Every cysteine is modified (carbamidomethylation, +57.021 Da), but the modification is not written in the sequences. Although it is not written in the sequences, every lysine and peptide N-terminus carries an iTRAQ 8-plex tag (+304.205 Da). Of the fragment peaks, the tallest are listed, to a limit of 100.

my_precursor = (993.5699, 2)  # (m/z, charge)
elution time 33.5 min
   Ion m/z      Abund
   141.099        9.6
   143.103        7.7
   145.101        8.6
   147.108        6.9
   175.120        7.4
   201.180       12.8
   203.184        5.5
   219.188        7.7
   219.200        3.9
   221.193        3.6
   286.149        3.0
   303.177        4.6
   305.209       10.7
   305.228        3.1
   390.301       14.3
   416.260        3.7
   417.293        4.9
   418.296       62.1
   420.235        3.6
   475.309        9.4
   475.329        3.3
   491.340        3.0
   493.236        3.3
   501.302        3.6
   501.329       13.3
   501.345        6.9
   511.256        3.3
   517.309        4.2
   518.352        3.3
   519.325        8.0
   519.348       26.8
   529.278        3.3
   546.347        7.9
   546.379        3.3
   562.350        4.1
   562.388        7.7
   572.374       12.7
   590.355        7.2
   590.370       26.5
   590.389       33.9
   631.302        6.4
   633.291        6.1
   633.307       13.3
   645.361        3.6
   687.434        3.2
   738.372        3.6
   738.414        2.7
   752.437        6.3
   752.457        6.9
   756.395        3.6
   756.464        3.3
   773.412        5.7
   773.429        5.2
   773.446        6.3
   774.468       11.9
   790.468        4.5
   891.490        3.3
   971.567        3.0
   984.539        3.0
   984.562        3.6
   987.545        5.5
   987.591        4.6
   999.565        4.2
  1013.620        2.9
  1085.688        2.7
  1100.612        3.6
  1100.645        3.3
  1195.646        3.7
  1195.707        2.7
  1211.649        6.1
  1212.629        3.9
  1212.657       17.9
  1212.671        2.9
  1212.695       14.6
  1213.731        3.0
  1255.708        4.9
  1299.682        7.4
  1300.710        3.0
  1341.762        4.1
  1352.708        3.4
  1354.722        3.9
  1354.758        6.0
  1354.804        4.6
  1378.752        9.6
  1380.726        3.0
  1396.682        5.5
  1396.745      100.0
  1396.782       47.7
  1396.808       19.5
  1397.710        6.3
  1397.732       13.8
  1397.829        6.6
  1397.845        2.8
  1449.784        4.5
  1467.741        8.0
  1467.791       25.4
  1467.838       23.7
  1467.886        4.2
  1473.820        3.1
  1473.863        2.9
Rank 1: LTAPSPQTIQQTLQR [99%]
Mods: only the fixed ones
Chemical formula: C79[13C]7H148N25[15N]O27
Calculated mass: 1985.1212 Da
Precursor mass error: +2.0 ppm
Backbone bonds with an ion: 13 of 14
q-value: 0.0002
Protein: guanylate cyclase (GUCY1A2, A0ABI7XTN8)
Protein positions: 102-116
Stretches of unproven order: P6-Q7
Fragment assignments:
y(1): 175.120
y(2)-NH3: 286.149
y(2): 303.177
a(1): 390.301
y(3): 416.260
b(1): 418.296
a(2): 491.340
b(2)-H2O: 501.329
y(4): 517.309
b(2): 519.348
a(3): 562.388
b(3)-H2O: 572.374
b(3): 590.389
y(5): 645.361
b(4): 687.434
y(6)-NH3: 756.395
b(5)-H2O: 756.464
y(6): 773.429
b(5): 774.468
prec-H2O++: 984.562
y(8): 987.545
b(7): 999.565
b(8): 1100.612
y(10)-NH3: 1195.646
b(9)-H2O: 1195.707
y(10): 1212.671
b(9): 1213.731
y(11): 1299.682
b(10): 1341.762
y(12)-H2O: 1378.752
y(12): 1396.745
y(13)-H2O: 1449.784
y(13): 1467.791

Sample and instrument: The biological material was derived from Felis catus. Experimental condition: time: 7 days post-infection. Enzyme: trypsin. Spectra were acquired on TripleTOF 5600.